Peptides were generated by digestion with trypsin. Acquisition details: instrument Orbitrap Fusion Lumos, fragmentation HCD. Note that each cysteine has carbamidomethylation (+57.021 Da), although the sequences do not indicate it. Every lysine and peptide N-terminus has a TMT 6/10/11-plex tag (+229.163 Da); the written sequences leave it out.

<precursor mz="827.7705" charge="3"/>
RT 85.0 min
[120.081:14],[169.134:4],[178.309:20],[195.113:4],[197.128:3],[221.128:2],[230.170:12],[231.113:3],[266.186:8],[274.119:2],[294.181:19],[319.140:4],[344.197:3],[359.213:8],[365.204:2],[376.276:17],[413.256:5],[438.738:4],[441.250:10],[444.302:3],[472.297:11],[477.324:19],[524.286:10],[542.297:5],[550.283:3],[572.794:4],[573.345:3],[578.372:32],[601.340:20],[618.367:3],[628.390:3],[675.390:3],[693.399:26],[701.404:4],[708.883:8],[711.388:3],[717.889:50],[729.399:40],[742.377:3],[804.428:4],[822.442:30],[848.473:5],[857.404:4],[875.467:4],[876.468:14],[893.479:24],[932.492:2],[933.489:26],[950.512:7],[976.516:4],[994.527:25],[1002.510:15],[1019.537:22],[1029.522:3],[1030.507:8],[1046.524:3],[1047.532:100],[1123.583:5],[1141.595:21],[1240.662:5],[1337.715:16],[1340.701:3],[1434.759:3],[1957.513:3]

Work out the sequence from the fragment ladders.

Precursor neutral mass is 2480.290 Da (m/z 827.7705, charge state 3+).

Reading from the C-terminal end, the y series starts at water plus a proton (19.018):
y1 376.276: +357.258 = K(+229.16)
y2 477.324: +101.048 = T
y3 578.372: +101.048 = T
y4 693.399: +115.027 = D
y5 822.442: +129.043 = E
y6 893.479: +71.037 = A
y7 994.527: +101.048 = T
y8 1141.595: +147.068 = F
y9 1240.662: +99.067 = V
y10 1337.715: +97.053 = P
y11 1434.759: +97.044 = P
Whole peptide (MH+) minus the last y ion: 1046.54 = unidentified residues

b series, read from the N-terminus, beginning at a proton (1.007):
b1 359.213: +358.206 = E with the terminal +229.16
b2 472.297: +113.084 = L/I
b3 601.340: +129.043 = E
b4 729.399: +128.059 = Q
b5 876.468: +147.069 = F
b6 933.489: +57.021 = G
b7 1047.532: +114.043 = N
b 1340.701: +293.169 = a gap, perhaps H + R

The match is the peptide EIEQFGNPPVFTAEDTTK. Its calculated mass is 2480.284 Da. The steps do not tell L from I, so the letters chosen there are not shown by the ladders.

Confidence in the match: 0.99
Peak labels: 120.081 -> imm F, 169.134 -> int PV-CO, 195.113 -> int PP, 197.128 -> int PV, 230.170 -> intact tag, 294.181 -> int PPV, 319.140 -> int FGN, 344.197 -> int PVF, 359.213 -> b1, 376.276 -> y1, 441.250 -> int PPVF, 444.302 -> a2, 472.297 -> b2, 477.324 -> y2, 542.297 -> int PPVFT, 573.345 -> a3, 578.372 -> y3, 601.340 -> b3, 675.390 -> y4-H2O, 693.399 -> y4, 701.404 -> a4, 708.883 -> y11-H2O++, 711.388 -> b4-H2O, 717.889 -> y11++, 729.399 -> b4, 804.428 -> y5-H2O, 822.442 -> y5, 848.473 -> a5, 875.467 -> y6-H2O, 876.468 -> b5, 893.479 -> y6, 933.489 -> b6, 976.516 -> y7-H2O, 994.527 -> y7, 1019.537 -> a7, 1029.522 -> b7-H2O, 1030.507 -> b7-NH3, 1047.532 -> b7, 1123.583 -> y8-H2O, 1141.595 -> y8, 1240.662 -> y9, 1337.715 -> y10, 1340.701 -> b10, 1434.759 -> y11